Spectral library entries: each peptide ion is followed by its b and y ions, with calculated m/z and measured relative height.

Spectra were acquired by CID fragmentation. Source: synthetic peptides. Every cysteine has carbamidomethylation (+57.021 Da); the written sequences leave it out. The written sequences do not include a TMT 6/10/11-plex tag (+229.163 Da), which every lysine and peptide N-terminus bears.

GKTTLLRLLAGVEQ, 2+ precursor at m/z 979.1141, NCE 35
606.869; 0.090 <y11++>
614.911; 0.070 <b7++>
616.330; 0.030 <y6>
644.450; 0.030 <b2>
657.393; 0.010 <y12++>
671.453; 0.040 <b8++>
727.995; 0.090 <b9++>
745.497; 0.020 <b3>
763.513; 0.120 <b10++>
792.024; 0.120 <b11++>
836.022; 0.030 <y13++>
841.558; 0.300 <b12++>
846.545; 0.040 <b4>
885.515; 0.040 <y8>
906.080; 1.000 <b13++>
959.629; 0.030 <b5>
998.599; 0.020 <y9>
1072.713; 0.030 <b6>
1111.683; 0.020 <y10>
1212.731; 0.040 <y11>
1228.814; 0.030 <b7>
1313.779; 0.040 <y12>
1341.898; 0.020 <b8>
1454.982; 0.020 <b9>
1526.019; 0.010 <b10>
1682.109; 0.010 <b12>
1811.152; 0.010 <b13>

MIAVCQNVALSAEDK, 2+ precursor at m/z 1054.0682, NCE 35
361.211; 0.370 <b1>
376.276; 0.730 <y1>
474.295; 0.610 <b2>
491.303; 0.260 <y2>
531.306; 0.020 <y8++>
545.332; 0.880 <b3>
588.327; 0.010 <y9++>
620.345; 0.210 <y3>
644.400; 0.710 <b4>
691.382; 0.390 <y4>
732.372; 0.030 <y11++>
778.414; 0.900 <y5>
781.906; 0.010 <y12++>
804.431; 0.410 <b5>
817.424; 0.040 <y13++>
873.966; 0.040 <y14++>
891.498; 0.480 <y6>
932.490; 0.260 <b6>
962.536; 1.000 <y7>
1046.532; 0.080 <b7>
1061.604; 0.100 <y8>
1145.601; 0.750 <b8>
1175.647; 0.390 <y9>
1216.638; 0.560 <b9>
1303.706; 0.340 <y10>
1329.722; 0.520 <b10>
1416.754; 0.190 <b11>
1463.736; 0.820 <y11>
1487.791; 0.040 <b12>
1562.805; 0.370 <y12>
1616.834; 0.190 <b13>
1633.842; 0.460 <y13>
1731.861; 0.540 <b14>
1746.926; 0.140 <y14>

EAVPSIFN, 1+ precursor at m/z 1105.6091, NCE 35
359.213; 0.150 <b1>
430.250; 0.340 <b2>
529.318; 1.000 <b3>
577.298; 0.110 <y5>
626.371; 0.020 <b4>
676.366; 0.020 <y6>
713.403; 0.090 <b5>
826.487; 0.210 <b6>
973.556; 0.120 <b7>

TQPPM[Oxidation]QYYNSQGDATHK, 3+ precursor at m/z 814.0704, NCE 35
257.171; 0.083 <y2++>
307.695; 0.021 <y3++>
331.218; 0.146 <b1>
343.213; 0.125 <y4++>
376.276; 0.458 <y1>
400.727; 0.125 <y5++>
429.238; 0.104 <y6++>
459.276; 1.000 <b2>
493.267; 0.042 <y7++>
513.335; 0.667 <y2>
536.783; 0.229 <y8++>
556.329; 0.062 <b3>
593.804; 0.125 <y9++>
614.382; 0.438 <y3>
675.336; 0.250 <y10++>
685.419; 0.479 <y4>
756.868; 0.417 <y11++>
800.417; 0.250 <b5>
857.468; 0.479 <y6>
928.476; 0.208 <b6>
942.941; 0.042 <y14++>
985.526; 0.125 <y7>
991.467; 0.875 <y15++>
1032.968; 0.167 <b16++>
1055.497; 0.021 <y16++>
1072.558; 0.125 <y8>
1091.539; 0.312 <b7>
1186.601; 0.146 <y9>
1254.603; 0.208 <b8>
1349.665; 0.062 <y10>
1368.646; 0.062 <b9>
1583.736; 0.062 <b11>
1640.787; 0.021 <y12>
1755.785; 0.062 <b13>

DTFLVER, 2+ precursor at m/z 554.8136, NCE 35
175.119; 0.400 <y1>
304.162; 0.040 <y2>
345.197; 0.480 <b1>
403.230; 0.070 <y3>
446.245; 0.110 <b2>
516.314; 0.070 <y4>
593.313; 0.230 <b3>
663.382; 0.100 <y5>
706.397; 0.700 <b4>
764.430; 0.620 <y6>
805.466; 0.880 <b5>
934.508; 1.000 <b6>

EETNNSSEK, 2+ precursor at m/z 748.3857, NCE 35
359.213; 0.593 <b1>
376.276; 1.000 <y1>
488.255; 0.815 <b2>
505.318; 0.259 <y2>
569.283; 0.037 <y8++>
589.303; 0.259 <b3>
592.350; 0.444 <y3>
679.382; 0.556 <y4>
703.346; 0.963 <b4>
793.425; 0.333 <y5>
817.389; 0.407 <b5>
904.421; 0.185 <b6>
907.468; 0.556 <y6>
991.453; 0.407 <b7>
1008.516; 0.889 <y7>
1120.496; 0.778 <b8>
1137.558; 0.481 <y8>

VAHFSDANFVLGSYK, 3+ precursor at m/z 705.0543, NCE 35
376.276; 0.170 <y1>
398.742; 0.010 <y5++>
443.735; 0.020 <b6++>
479.253; 0.030 <b7++>
521.810; 0.020 <y7++>
536.275; 0.170 <b8++>
537.335; 0.050 <b3>
539.339; 0.160 <y2>
578.832; 0.010 <y8++>
609.809; 0.820 <b9++>
614.350; 0.010 <y9++>
626.371; 0.170 <y3>
659.343; 1.000 <b10++>
671.864; 0.050 <y10++>
683.393; 0.680 <y4>
684.403; 0.260 <b4>
715.885; 0.390 <b11++>
744.396; 0.280 <b12++>
771.435; 0.020 <b5>
787.912; 0.150 <b13++>
788.914; 0.030 <y12++>
796.477; 0.320 <y5>
857.444; 0.010 <y13++>
869.444; 0.110 <b14++>
886.462; 0.030 <b6>
892.962; 0.010 <y14++>
895.545; 0.080 <y6>
957.499; 0.020 <b7>
1042.613; 0.010 <y7>
1071.542; 0.010 <b8>
1317.679; 0.010 <b10>

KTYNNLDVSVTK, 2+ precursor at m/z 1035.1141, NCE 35
376.276; 0.140 <y1>
477.323; 0.240 <y2>
576.392; 0.100 <y3>
587.428; 0.190 <b1>
596.858; 0.020 <b6++>
654.372; 0.150 <b7++>
663.424; 0.250 <y4>
688.476; 0.060 <b2>
703.906; 0.070 <b8++>
747.422; 0.060 <b9++>
762.492; 0.870 <y5>
796.956; 0.040 <b10++>
847.480; 0.030 <b11++>
851.539; 0.060 <b3>
877.519; 0.160 <y6>
965.582; 0.130 <b4>
990.603; 0.080 <y7>
1079.625; 0.130 <b5>
1104.646; 0.080 <y8>
1192.709; 0.130 <b6>
1218.689; 0.080 <y9>
1307.736; 1.000 <b7>
1381.752; 0.100 <y10>
1406.804; 0.200 <b8>
1482.800; 0.190 <y11>
1493.836; 0.100 <b9>
1592.905; 0.140 <b10>
1693.953; 0.080 <b11>